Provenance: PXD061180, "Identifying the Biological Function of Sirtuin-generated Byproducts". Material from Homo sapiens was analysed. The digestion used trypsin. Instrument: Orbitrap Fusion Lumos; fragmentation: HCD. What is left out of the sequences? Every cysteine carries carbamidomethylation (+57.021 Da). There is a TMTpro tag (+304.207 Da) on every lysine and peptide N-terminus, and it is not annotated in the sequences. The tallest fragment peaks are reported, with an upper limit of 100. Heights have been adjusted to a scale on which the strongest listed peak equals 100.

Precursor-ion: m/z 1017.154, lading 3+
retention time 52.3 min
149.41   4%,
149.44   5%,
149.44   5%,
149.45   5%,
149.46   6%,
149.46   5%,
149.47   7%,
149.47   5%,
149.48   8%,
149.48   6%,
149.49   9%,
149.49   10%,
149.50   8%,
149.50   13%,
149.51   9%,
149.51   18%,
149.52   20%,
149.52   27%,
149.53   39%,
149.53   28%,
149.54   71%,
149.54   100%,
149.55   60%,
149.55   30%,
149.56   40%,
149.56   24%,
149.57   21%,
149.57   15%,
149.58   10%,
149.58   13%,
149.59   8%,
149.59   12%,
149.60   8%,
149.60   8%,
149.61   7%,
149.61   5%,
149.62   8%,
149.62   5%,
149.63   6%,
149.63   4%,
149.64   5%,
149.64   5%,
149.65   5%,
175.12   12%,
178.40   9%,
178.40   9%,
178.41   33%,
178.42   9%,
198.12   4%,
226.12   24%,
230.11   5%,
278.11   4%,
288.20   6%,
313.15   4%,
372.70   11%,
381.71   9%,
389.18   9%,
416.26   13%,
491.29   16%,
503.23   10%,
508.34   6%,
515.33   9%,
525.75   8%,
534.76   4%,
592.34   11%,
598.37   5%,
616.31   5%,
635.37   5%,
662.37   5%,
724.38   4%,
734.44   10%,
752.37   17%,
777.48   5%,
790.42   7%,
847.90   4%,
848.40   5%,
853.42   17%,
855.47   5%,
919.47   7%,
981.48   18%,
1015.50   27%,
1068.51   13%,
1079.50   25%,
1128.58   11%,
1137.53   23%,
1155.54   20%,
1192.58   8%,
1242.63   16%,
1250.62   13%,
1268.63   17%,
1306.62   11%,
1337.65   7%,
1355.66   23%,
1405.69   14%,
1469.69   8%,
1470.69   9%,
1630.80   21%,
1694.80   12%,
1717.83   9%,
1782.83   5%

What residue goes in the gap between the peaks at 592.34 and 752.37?
The spacing of 160.03 matches cysteine (C) with carbamidomethylation, whose residue mass is 160.03.

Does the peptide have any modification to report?
Yes. Modification entry: oxidation on M18.

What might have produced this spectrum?
WTCTQSSISPQYNICEQM[+15.9949]VQIR
Conf.: very strong

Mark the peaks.
175.12	y1
288.20	y2
416.26	y3
515.33	y4
662.37	y5
790.42	y6
919.47	y7
1079.50	y8
1192.58	y9
1306.62	y10
1469.69	y11
1694.80	y13
847.90	y13^2
491.29	b1
592.34	b2
752.37	b3
853.42	b4
981.48	b5
1068.51	b6
1155.54	b7
1268.63	b8
1355.66	b9
598.37	y5-CH4SO
855.47	y7-CH4SO
1015.50	y8-CH4SO
1128.58	y9-CH4SO
1242.63	y10-CH4SO
1405.69	y11-CH4SO
1630.80	y13-CH4SO
1717.83	y14-CH4SO
1137.53	b7-H2O
1250.62	b8-H2O
1337.65	b9-H2O
724.38	a3
313.15	SPQ internal
389.18	PQY internal
503.23	PQYN internal
616.31	PQYNI internal
848.40	y13^2+i
1470.69	y11+i